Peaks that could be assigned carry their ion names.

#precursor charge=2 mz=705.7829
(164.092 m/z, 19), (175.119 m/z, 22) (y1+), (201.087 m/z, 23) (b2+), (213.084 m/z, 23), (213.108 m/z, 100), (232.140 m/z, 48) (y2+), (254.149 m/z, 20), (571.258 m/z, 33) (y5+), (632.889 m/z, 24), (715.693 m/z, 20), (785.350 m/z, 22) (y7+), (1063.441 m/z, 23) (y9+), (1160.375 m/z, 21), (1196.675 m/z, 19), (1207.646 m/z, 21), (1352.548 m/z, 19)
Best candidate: AEM[Oxidation]YDDVHSDGR
How sure: 99%
Modified residues: oxidation on M3
Chemical formula: C56H83N17O24S
Theoretical neutral mass: 1409.5518 Da
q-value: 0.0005

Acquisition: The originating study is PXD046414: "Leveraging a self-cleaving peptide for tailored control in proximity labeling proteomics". The sample is from Homo sapiens. The sample: material: cells; extract: streptavidin pull-down of biotinylated proteins. The protease here was trypsin. Data were collected on Q Exactive HF. Processing: isotope clusters collapsed and converted to charge 1; other peaks left as measured.